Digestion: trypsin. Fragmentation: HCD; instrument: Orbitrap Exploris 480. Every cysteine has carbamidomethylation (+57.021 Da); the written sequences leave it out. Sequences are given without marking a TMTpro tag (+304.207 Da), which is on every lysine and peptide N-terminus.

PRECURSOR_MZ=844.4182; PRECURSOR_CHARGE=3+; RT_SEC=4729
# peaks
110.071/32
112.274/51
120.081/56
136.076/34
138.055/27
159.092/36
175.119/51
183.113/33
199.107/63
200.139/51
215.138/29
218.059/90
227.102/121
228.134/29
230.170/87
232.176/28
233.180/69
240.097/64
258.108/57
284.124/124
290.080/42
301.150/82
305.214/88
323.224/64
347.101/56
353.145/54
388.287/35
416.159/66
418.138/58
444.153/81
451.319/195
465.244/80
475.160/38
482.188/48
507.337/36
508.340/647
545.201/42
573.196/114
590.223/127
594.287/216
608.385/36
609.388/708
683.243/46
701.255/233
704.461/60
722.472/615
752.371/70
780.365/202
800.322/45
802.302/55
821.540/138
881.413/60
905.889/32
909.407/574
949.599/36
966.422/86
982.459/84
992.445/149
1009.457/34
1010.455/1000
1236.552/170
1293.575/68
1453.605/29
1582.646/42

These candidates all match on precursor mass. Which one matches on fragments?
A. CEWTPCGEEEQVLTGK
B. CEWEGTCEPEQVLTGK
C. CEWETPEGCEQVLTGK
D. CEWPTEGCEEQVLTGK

CEWETPEGCEQVLTGK, listed as C.

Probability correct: 0.99
Peaks accounted for:
451.319 → y1+
508.340 → y2+
609.388 → y3+
722.472 → y4+
821.540 → y5+
949.599 → y6+
465.244 → b1+
594.287 → b2+
780.365 → b3+
909.407 → b4+
1010.455 → b5+
1236.552 → b7+
1293.575 → b8+
1453.605 → b9+
1582.646 → b10+
704.461 → y4-H2O+
992.445 → b5-H2O+
752.371 → a3+
881.413 → a4+
982.459 → a5+
199.107 → internal TP
200.139 → internal QV-CO
215.138 → internal LT
218.059 → internal GC
227.102 → internal PE
228.134 → internal QV
240.097 → internal EQ-H2O
258.108 → internal EQ
284.124 → internal PEG
290.080 → internal CE
347.101 → internal EGC
418.138 → internal CEQ
444.153 → internal PEGC
475.160 → internal GCEQ
573.196 → internal PEGCE
701.255 → internal PEGCEQ
159.092 → immonium W
305.214 → cleaved tag